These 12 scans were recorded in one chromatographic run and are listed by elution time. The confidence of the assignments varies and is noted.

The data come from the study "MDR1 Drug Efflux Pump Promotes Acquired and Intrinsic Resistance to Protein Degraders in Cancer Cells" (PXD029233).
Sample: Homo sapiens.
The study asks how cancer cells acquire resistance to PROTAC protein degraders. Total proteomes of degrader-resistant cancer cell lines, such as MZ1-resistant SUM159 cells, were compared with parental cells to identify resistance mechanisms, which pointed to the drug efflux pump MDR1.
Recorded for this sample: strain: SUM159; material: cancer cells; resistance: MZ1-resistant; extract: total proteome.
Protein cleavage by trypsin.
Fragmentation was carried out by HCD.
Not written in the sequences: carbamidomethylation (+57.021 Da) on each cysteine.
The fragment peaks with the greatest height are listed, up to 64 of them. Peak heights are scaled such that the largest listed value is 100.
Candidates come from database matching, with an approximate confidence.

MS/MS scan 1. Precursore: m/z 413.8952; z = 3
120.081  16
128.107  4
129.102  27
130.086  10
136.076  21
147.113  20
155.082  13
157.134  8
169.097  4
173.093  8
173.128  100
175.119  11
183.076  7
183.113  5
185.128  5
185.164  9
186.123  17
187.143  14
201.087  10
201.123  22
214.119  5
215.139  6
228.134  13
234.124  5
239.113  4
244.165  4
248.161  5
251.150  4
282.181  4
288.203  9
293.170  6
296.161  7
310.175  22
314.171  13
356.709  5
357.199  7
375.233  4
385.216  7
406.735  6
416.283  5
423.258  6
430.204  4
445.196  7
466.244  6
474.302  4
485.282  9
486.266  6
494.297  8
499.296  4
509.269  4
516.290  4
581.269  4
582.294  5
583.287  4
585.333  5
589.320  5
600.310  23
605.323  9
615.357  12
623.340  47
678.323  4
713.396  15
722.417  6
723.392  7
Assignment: EALNVINTHTK
Match probability: 99%
Modifications: none; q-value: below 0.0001; Protein match: Signal recognition particle subunit SRP72 (SRP72, O76094); Residues the ladder does not order: E1-A2
Assigned peaks: 623.34 is b(6)-NH3, 129.10 is y(1)-H2O, 600.31 is y(5), 147.11 is y(1), 713.40 is y(6), 314.17 is b(3), 201.09 is b(2), 130.09 is y(1)-NH3, 173.09 is a(2), 357.20 is y(6)^2, 183.08 is b(2)-H2O, 296.16 is b(3)-H2O, 385.22 is y(3), 466.24 is int INTH, 486.27 is y(4), 406.74 is y(7)^2, 248.16 is y(2), 582.29 is y(5)-H2O, 583.29 is y(5)-NH3, 509.27 is b(5)-H2O

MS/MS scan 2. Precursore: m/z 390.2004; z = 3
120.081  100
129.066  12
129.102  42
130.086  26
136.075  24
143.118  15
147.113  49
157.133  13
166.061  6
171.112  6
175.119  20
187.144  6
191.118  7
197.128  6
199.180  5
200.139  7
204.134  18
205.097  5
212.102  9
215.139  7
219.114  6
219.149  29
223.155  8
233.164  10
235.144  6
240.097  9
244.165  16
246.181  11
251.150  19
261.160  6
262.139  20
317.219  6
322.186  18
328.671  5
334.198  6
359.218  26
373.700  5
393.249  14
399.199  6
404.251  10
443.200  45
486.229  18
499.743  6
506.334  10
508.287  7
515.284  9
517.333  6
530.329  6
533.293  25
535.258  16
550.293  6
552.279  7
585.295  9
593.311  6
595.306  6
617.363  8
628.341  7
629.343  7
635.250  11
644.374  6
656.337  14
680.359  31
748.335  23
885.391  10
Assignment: VALHLDEEDK
Match probability: 99%
Modifications: none; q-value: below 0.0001; Protein match: Kynureninase (KYNU, Q16719); Residues the ladder does not order: D6-E8
Assigned peaks: 147.11 is y(1), 443.20 is y(7)^2, 129.10 is y(1)-H2O, 130.09 is y(1)-NH3, 748.34 is y(6), 262.14 is y(2), 322.19 is int ALH, 535.26 is y(9)^2, 143.12 is a(2), 635.25 is y(5), 885.39 is y(7), 499.74 is y(8)^2, 171.11 is b(2)

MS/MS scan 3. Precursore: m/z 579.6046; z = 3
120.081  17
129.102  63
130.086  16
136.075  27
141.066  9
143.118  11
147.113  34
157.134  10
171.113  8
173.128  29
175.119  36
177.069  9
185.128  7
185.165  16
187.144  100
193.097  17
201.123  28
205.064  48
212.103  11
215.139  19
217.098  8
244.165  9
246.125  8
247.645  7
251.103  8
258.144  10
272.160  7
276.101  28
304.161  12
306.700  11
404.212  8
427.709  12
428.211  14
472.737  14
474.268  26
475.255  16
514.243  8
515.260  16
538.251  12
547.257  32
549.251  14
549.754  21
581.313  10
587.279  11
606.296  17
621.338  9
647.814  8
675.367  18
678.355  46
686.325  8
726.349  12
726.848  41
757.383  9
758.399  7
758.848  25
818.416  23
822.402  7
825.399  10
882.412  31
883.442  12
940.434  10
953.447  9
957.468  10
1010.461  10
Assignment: QPM(ox)NAASGAAM(ox)SLAGAEK
Match probability: 90%
Modifications: oxidation on M3 and oxidation on M11; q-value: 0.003; Protein match: Amino acid transporter heavy chain SLC3A2 (SLC3A2, P08195); Residues the ladder does not order: Q1-A10, S12-L13, G15-E17
Assigned peaks: 129.10 is y(1)-H2O, 147.11 is y(1), 675.37 is y(7), 130.09 is y(1)-NH3, 475.26 is y(5), 258.14 is y(2)-H2O, 404.21 is y(4), 758.40 is y(8)-CH4SO, 822.40 is y(8)

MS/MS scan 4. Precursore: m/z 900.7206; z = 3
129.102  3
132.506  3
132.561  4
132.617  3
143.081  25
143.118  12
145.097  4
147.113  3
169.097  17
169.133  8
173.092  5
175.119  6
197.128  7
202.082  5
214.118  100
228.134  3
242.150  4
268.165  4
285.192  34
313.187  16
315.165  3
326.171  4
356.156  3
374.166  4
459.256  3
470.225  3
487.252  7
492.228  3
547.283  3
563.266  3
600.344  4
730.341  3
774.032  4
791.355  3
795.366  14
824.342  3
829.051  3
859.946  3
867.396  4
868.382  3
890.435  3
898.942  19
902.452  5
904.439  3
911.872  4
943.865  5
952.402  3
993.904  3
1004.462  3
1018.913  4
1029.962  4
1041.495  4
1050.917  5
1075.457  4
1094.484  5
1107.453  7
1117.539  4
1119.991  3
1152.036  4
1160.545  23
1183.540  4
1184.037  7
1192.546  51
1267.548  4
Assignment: TASNIIDVSAADSQGM(ox)EQHEYM(ox)DR
Match probability: 90%
Modifications: oxidation on M16 and oxidation on M22; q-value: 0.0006; Protein match: Ragulator complex protein LAMTOR1 (LAMTOR1, Q6IAA8); Residues the ladder does not order: T1-A2, S3-N4, D7-V8, S9-D23
Assigned peaks: 1107.45 is y(19)^2, 487.25 is b(5), 175.12 is y(1), 943.87 is y(16)^2, 173.09 is b(2), 1050.92 is y(18)^2, 1075.46 is y(19)-CH4SO^2, 374.17 is b(4), 145.10 is a(2), 911.87 is y(16)-CH4SO^2, 1018.91 is y(18)-CH4SO^2, 459.26 is a(5), 356.16 is b(4)-H2O, 470.23 is b(5)-NH3

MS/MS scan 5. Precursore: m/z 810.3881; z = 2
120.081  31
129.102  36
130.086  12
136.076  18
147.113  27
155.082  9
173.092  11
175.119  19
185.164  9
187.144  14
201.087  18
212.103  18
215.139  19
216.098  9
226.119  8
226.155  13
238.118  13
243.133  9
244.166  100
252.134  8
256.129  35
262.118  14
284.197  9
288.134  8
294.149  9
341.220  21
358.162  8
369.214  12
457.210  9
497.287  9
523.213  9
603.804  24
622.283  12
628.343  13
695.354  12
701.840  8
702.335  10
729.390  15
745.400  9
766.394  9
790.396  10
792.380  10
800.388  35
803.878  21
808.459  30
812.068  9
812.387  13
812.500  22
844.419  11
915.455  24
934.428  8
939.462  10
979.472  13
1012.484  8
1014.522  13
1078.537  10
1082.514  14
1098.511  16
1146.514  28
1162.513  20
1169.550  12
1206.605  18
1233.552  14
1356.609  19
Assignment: ATTLASTLM(ox)EQYM(ox)K
Match probability: 90%
Modifications: oxidation on M9 and oxidation on M13; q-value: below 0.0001; Protein match: Ras GTPase-activating protein 1 (RASA1, P20936); Residues the ladder does not order: A1-T2, T3-L4, S6-Q11
Assigned peaks: 129.10 is y(1)-H2O, 256.13 is b(3)-H2O, 147.11 is y(1), 1162.51 is y(9), 136.08 is immonium Y, 1098.51 is y(9)-CH4SO, 1233.55 is y(10), 130.09 is y(1)-NH3, 369.21 is b(4)-H2O, 1169.55 is y(10)-CH4SO, 173.09 is b(2), 457.21 is y(3), 155.08 is b(2)-H2O, 294.15 is y(2)

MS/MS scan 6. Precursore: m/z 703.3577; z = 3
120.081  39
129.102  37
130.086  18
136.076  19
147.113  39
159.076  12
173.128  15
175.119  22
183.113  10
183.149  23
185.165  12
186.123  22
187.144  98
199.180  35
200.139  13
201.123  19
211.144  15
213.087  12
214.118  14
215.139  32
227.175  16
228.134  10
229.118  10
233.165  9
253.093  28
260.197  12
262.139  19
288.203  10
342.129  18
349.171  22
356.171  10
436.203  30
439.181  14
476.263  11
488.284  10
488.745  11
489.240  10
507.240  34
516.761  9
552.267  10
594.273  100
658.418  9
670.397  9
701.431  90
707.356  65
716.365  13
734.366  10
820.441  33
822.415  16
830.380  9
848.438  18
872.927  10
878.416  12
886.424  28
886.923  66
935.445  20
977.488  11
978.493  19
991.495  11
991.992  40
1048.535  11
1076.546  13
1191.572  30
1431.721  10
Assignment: RLTDLASQM(ox)AEM(ox)QLAELR
Match probability: 70%
Assigned peaks: 175.12 is y(1), 186.12 is b(3)^2, 1076.55 is y(9), 488.28 is y(4), 288.20 is y(2), 516.76 is b(9)^2

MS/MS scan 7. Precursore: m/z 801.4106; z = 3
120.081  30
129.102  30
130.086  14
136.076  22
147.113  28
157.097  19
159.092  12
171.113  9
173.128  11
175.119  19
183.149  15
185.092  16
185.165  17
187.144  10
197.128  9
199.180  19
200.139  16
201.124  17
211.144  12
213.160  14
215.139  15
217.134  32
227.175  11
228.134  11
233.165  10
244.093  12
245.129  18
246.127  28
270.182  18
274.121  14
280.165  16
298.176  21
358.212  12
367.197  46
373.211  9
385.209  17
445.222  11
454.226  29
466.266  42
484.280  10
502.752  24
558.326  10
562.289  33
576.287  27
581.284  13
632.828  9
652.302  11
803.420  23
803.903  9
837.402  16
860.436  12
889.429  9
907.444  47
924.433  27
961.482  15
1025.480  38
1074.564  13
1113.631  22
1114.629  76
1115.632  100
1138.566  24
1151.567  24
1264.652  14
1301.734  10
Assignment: CIAVHPTQPFILTSSDDM(ox)LIK
Match probability: 99%
Modifications: oxidation on M18; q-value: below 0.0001; Protein match: Coatomer subunit beta' (COPB2, P35606); Residues the ladder does not order: C1-I2, A3-H5, P6-Q8, S15-M18
Assigned peaks: 907.44 is b(8), 1025.48 is y(9), 129.10 is y(1)-H2O, 120.08 is immonium F, 454.23 is b(8)^2, 147.11 is y(1), 246.13 is a(2), 576.29 is b(10)^2, 924.43 is y(8), 1138.57 is y(10), 1151.57 is b(10), 502.75 is b(9)^2, 803.42 is y(14)-H2O^2, 837.40 is y(7), 961.48 is y(9)-CH4SO, 1264.65 is b(11), 130.09 is y(1)-NH3, 274.12 is b(2), 581.28 is b(5), 1074.56 is y(10)-CH4SO, 860.44 is y(8)-CH4SO, 358.21 is int PFI, 445.22 is b(8)-H2O^2, 187.14 is y(3)^2, 632.83 is b(11)^2, 889.43 is b(8)-H2O, 803.90 is y(14)-NH3^2

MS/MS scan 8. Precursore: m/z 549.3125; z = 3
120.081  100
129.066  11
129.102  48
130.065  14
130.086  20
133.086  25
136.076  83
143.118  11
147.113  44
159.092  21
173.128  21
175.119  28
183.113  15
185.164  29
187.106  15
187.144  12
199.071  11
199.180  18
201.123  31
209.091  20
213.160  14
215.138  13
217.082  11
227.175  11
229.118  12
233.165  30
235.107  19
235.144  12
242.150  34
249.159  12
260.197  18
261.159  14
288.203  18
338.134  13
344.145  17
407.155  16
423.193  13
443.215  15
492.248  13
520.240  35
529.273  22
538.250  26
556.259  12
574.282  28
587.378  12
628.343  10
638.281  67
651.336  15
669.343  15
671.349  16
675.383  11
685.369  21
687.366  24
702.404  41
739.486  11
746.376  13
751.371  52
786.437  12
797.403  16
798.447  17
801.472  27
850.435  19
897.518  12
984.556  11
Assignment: IFQTLNGAVDEVVLK
Match probability: 90%
Modifications: none; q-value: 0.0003; Protein match: Procollagen-lysine,2-oxoglutarate 5-dioxygenase 2 (PLOD2, O00469); Residues the ladder does not order: I1-F2, Q3-A8, E11-V13
Assigned peaks: 120.08 is immonium F, 129.10 is y(1)-H2O, 147.11 is y(1), 702.40 is y(6), 233.17 is a(2), 801.47 is y(7), 130.09 is y(1)-NH3, 260.20 is y(2), 344.15 is int VDE, 443.22 is int VDEV, 261.16 is b(2), 587.38 is y(5)
Looks chimeric with: EPESILQVLSQM(ox)EK (3+), giving 423.19 is y(3), 556.26 is b(5), 638.28 is y(5), 669.34 is b(6), 751.37 is y(6), 797.40 is b(7), 850.44 is y(7)

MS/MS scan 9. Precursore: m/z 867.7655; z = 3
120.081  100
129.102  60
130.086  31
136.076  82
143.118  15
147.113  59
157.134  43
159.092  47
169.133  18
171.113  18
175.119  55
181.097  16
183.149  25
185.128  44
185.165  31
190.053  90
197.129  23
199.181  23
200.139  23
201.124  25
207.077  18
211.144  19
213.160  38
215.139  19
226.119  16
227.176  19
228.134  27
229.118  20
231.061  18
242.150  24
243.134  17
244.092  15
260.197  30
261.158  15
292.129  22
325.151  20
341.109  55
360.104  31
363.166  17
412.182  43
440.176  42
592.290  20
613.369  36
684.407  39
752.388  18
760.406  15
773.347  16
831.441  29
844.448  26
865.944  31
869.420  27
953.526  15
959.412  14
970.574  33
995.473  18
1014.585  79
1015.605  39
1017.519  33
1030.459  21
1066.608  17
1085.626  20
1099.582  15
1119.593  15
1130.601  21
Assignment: WSGSQQVEQPTGSVLWM(ox)APEVIR
Match probability: 90%
Modifications: oxidation on M17; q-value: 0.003; Protein match: RAF proto-oncogene serine/threonine-protein kinase (RAF1, P04049); Residues the ladder does not order: W1-Q9, P10-V14, P19-I22
Assigned peaks: 175.12 is y(1), 159.09 is immonium W, 684.41 is y(6), 613.37 is y(5), 1017.52 is y(8), 831.44 is y(7), 1030.46 is b(9), 1130.60 is y(9), 1066.61 is y(9)-CH4SO, 953.53 is y(8)-CH4SO

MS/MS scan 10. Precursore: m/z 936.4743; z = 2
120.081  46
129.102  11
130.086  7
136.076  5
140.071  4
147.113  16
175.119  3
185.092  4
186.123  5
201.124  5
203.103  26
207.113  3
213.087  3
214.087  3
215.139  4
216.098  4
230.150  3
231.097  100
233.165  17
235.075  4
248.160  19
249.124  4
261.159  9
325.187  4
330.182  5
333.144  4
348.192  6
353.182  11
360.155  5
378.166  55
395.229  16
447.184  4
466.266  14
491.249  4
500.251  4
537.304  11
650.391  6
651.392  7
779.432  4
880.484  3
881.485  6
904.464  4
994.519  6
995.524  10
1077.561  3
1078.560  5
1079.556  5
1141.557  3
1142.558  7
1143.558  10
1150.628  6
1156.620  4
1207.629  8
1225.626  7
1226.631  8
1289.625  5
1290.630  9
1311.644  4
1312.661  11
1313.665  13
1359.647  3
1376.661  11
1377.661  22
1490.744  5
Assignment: (pyro)-QIGAFSEGINNLTHM(ox)LK
Match probability: 90%
Modifications: cyclisation to pyroglutamate on the N-terminus and oxidation on M15; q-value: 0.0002; Protein match: Liprin-beta-1 (PPFIBP1, Q86W92); Residues the ladder does not order: Q1-A4, S6-E7, G8-L16
Assigned peaks: 120.08 is immonium F, 147.11 is y(1), 353.18 is b(4), 129.10 is y(1)-H2O, 130.09 is y(1)-NH3, 325.19 is a(4), 500.25 is b(5), 1311.64 is b(13)-NH3, 1156.62 is y(10), 904.46 is parent-CH4SO^2, 207.11 is b(2)-H2O

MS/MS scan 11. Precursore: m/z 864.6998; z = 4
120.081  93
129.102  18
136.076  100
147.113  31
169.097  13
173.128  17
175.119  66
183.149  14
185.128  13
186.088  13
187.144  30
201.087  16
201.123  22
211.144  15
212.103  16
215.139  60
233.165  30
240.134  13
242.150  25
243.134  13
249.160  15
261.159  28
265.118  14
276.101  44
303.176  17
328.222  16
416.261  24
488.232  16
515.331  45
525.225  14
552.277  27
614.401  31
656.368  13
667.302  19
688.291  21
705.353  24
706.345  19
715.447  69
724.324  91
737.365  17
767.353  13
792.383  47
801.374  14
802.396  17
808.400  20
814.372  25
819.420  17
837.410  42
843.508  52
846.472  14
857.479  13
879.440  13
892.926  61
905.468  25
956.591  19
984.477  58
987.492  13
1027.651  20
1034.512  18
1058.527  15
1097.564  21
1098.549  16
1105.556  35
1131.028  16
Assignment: YTLEQALLSASQEIEM(ox)HADNPAAIQTVVLQR
Match probability: 90%
Modifications: oxidation on M16; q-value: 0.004; Protein match: Pleckstrin homology domain-containing family A member 5 (PLEKHA5, Q9HAU0); Residues the ladder does not order: Y1-T2, L3-A6, L8-N20, P21-A23
Assigned peaks: 136.08 is immonium Y, 715.45 is y(6), 175.12 is y(1), 843.51 is y(7), 515.33 is y(4), 614.40 is y(5), 416.26 is y(3), 956.59 is y(8), 706.35 is b(6), 303.18 is y(2), 802.40 is b(7)-NH3, 819.42 is b(7), 1131.03 is b(20)^2, 265.12 is b(2), 240.13 is int PAA

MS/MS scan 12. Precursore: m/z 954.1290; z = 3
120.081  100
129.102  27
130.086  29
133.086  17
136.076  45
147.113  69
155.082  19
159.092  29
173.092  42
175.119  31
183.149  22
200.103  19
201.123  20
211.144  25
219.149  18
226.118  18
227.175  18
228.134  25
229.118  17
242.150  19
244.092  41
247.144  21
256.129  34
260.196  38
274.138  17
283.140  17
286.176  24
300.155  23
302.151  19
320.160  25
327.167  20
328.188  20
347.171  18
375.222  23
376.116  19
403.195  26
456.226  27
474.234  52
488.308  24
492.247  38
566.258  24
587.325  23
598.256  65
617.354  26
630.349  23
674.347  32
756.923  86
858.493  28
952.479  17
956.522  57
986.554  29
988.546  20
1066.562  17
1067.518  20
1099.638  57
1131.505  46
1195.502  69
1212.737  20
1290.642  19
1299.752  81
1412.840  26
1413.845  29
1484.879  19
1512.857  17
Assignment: YAETLFDILVAGGMLAPGGTLADDM(ox)M(ox)R
Match probability: 55%
Could also be: CPYCPDRFHNGIGLANHVRGHLNR (15%)
Another sequence also explains some of the peaks.
Assigned peaks, taking the likeliest candidate: 120.08 is immonium F, 1195.50 is y(11), 598.26 is y(11)^2, 1131.51 is y(11)-CH4SO, 136.08 is immonium Y, 175.12 is y(1), 566.26 is y(11)-CH4SO^2, 1066.56 is b(9)